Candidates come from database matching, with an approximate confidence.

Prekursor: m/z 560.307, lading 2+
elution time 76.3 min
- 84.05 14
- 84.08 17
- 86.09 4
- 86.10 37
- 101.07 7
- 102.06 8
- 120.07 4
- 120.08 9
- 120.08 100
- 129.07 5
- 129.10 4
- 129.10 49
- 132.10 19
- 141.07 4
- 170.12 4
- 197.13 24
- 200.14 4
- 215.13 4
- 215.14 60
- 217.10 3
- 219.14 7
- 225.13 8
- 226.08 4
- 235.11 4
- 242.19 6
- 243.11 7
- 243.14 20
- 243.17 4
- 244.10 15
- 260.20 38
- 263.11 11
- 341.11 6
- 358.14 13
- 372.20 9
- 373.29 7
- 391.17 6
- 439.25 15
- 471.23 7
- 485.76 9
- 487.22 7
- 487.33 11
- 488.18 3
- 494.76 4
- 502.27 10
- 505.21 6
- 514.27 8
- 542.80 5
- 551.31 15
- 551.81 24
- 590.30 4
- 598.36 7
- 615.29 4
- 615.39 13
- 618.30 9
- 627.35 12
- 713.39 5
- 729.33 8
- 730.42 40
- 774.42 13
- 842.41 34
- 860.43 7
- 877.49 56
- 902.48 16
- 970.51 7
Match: ELFDQNLKL 0.99
Mods: none; Chemical formula: C51H82N12O16; Calculated monoisotopic mass: 1118.5972 Da; Cleavages seen: 7 of 8; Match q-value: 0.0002; Protein's organism: Homo sapiens; Residues the ladder does not order: E1-L2
Annotated peaks: {"immonium E-H2O": 84.05, "immonium K-NH3": 84.08, "immonium L/I": 86.10, "immonium Q": 101.07, "a1": 102.06, "immonium F": 120.08, "y1": 132.10, "a2": 215.14, "b2-H2O": 225.13, "internal FD-CO": 235.11, "y2-H2O": 242.19, "internal QN": 243.11, "b2": 243.14, "y2-NH3": 243.17, "internal DQ": 244.10, "y2": 260.20, "internal FD": 263.11, "internal DQN": 358.14, "b3-H2O": 372.20, "y3": 373.29, "internal FDQ": 391.17, "y7++": 439.25, "internal DQNL": 471.23, "b8-H2O++": 485.76, "b4-H2O": 487.22, "y4": 487.33, "b8++": 494.76, "internal FDQN": 505.21, "precursor-H2O++": 551.31, "y5-NH3": 598.36, "b5-H2O": 615.29, "y5": 615.39, "y6-NH3": 713.39, "b6-H2O": 729.33, "y6": 730.42, "b7-H2O": 842.41, "b7": 860.43, "y7": 877.49, "b8-H2O": 970.51}

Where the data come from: The sample analysed here came from Homo sapiens. The sample: run type: fraction series; strain: SK-N-MC expressing HLA-A*02:01; material: cells; health: Ewing sarcoma; treatment: interferon gamma; dose: 100 IU/mL; time: 24 h; extract: HLA class I peptides (bb7.2 immunoprecipitation); fraction: 5. Proteolytic digestion was not part of the sample preparation. Note that the data were acquired on Orbitrap Fusion with HCD fragmentation.